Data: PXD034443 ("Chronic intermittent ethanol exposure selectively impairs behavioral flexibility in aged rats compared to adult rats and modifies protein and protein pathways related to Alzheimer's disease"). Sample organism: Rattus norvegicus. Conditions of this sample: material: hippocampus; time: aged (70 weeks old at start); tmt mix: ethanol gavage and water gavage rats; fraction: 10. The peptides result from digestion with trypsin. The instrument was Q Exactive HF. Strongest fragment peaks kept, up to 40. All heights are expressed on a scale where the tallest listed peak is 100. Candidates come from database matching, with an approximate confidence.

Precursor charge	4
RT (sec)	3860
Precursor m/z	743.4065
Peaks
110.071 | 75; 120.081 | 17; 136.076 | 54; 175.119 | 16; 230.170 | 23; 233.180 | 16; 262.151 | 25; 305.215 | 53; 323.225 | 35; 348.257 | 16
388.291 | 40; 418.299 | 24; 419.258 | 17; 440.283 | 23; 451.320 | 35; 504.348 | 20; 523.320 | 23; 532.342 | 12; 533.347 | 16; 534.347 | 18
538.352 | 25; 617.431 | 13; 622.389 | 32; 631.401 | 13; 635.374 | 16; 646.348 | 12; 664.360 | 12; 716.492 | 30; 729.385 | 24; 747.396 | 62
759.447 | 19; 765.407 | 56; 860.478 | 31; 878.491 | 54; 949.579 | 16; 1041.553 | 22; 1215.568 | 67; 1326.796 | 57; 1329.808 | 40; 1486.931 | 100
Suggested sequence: [TMTpro]-SGGGTTLYVLAK[TMTpro]PSSPEVSGPDSR
Certainty: 90%
PTMs: a TMTpro tag on the N-terminus and a TMTpro tag on K12 | Molecular formula: C117[13C]14H214N30[15N]4O43 | Monoisotopic mass: 2969.5955 Da | Precursor mass error: +0.5 ppm | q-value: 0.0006 | From protein: Tyrosine-protein phosphatase non-receptor type substrate 1 (Sirpa, P97710) | Location: 138-161 | Neutral mass: 2969.597 Da | Residues whose order the peaks leave open: S1-T5, V9-D22
Fragment matches: imm(Y) at 136.076 | y1 at 175.119 | y2 at 262.151 | tag ion at 305.215 | LAK[TMTpro] internal at 617.431 | b5-H2O at 646.348 | b5 at 664.360 | b6-H2O at 747.396 | b6 at 765.407 | b7-H2O at 860.478 | b7 at 878.491 | b8 at 1041.553